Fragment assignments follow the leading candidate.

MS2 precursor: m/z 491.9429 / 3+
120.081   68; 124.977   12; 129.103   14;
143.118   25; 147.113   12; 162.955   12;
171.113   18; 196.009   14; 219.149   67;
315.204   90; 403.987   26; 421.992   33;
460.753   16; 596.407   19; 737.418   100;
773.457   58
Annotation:
147.113: y1 +K
315.204: y3 +PA
773.457: y7
171.113: b2 +AV
129.103: y1-H2O
143.118: a2
120.081: immonium F
Matches:
  AVNTALMPTFLPAK | 90%
Chemical formula: C68H112N16O18S
Calculated monoisotopic mass: 1472.8061 Da
Share of listed intensity explained: 49%
Backbone bonds with an ion: 4 of 13
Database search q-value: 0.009
Source protein: NEDD8-activating enzyme E1 regulatory subunit (LOC113495846, A0A7E5VQM0)
Position in protein: 275-288
Organism: Trichoplusia ni
Observed mass: 1472.807 Da
Order taken from the database: A1-V2, N3-M7, P8-L11, P12-A13

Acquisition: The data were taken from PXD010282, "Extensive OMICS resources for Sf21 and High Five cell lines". Species listed for the study: Spodoptera frugiperda and Trichoplusia ni. Sample details: strain: High Five; material: cells; extract: tryptic peptides, high pH reversed-phase prefractionated; method: MaxQuant Andromeda peak list, HCD FTMS. Enzymatic digestion was performed using trypsin. Peaks come from MaxQuant's processed lists, in which most multiply charged fragments are given as 1+.